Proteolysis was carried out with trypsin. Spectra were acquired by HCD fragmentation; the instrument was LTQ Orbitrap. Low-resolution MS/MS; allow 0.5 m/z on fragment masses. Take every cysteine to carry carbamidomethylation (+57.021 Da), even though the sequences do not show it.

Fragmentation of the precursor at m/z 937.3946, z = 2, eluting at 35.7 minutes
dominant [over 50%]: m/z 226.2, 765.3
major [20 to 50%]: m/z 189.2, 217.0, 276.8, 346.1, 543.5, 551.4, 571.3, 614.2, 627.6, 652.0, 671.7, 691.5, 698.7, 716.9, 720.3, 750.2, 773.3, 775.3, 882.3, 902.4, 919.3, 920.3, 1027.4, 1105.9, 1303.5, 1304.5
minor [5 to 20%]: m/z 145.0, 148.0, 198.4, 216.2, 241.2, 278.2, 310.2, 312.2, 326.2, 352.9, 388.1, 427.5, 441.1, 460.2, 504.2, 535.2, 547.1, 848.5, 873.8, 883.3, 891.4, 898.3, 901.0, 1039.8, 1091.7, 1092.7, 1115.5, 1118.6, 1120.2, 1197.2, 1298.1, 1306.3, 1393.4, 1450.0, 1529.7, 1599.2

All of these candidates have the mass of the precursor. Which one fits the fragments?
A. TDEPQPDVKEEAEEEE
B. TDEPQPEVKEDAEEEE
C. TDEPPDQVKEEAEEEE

Candidate A. Series b and y, matched ions: 10 for A, 8 for B and 7 for C.

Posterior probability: 0.99
Fragment assignments: 148.0 [y1], 189.2 [a2], 217.0 [b2], 346.1 [b3], 388.1 [y3-H2O], 535.2 [y4], 571.3 [b5], 882.3 [b8], 883.3 [b8 13C], 1303.5 [y11], 1304.5 [y11 13C]